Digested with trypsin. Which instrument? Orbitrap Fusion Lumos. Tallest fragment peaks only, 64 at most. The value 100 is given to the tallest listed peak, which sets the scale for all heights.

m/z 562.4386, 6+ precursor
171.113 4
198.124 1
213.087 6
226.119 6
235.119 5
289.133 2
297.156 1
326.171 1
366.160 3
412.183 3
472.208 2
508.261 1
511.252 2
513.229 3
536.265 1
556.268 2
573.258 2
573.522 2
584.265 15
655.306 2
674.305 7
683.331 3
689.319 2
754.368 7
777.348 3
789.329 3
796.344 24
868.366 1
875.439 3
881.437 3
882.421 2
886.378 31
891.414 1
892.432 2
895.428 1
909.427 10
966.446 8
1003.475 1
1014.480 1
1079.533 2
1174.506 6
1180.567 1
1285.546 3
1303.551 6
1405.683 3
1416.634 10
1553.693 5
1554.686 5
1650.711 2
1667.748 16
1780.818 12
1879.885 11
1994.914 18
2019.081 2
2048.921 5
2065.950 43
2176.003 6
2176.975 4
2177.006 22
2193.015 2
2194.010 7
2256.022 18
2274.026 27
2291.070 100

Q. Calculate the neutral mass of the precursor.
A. That works out to 3368.588 Da: (m/z − 1.00728) × 6.

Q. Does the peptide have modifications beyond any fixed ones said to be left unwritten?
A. Yes, namely carbamidomethylation on C21 and carbamidomethylation on C28.

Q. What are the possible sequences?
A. AVPHMFAPDIPQADVINHLEC(+57.02)KPDTTHC(+57.02)R (near certain)

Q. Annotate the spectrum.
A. 472.208 -> y3 +HC(+57.02)R; 573.258 -> y4 +T; 674.305 -> y5 +T; 789.329 -> y6 +D; 886.378 -> y7 +P; 1014.480 -> y8 +K; 1174.506 -> y9 +C(+57.02); 1303.551 -> y10 +E; 1416.634 -> y11 +L; 1553.693 -> y12 +H; 777.348 -> y12²⁺; 1667.748 -> y13 +N; 1780.818 -> y14 +I; 1879.885 -> y15 +V; 1994.914 -> y16 +D; 2065.950 -> y17 +A; 689.319 -> y17³⁺; 2194.010 -> y18 +Q; 2291.070 -> y19 +P; 171.113 -> b2 +AV; 536.265 -> b5 +PHM; 683.331 -> b6 +F; 754.368 -> b7 +A; 966.446 -> b9 +PD; 1079.533 -> b10 +I; 868.366 -> y7-H2O; 1285.546 -> y10-H2O; 1650.711 -> y13-NH3; 2048.921 -> y17-NH3; 2176.003 -> y18-H2O; 2176.975 -> y18-NH3; 2274.026 -> y19-NH3; 198.124 -> int(PQ-CO); 213.087 -> int(PD); 226.119 -> int(PQ); 235.119 -> int(PH); 289.133 -> int(C(+57.02)K); 297.156 -> int(PQA); 326.171 -> int(PDI); 366.160 -> int(PHM); 412.183 -> int(PQAD); 511.252 -> int(PQADV); 513.229 -> int(PHMF); 584.265 -> int(PHMFA); 1554.686 -> y12 isotope

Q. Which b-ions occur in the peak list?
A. b2, b5, b6, b7, b9 and b10.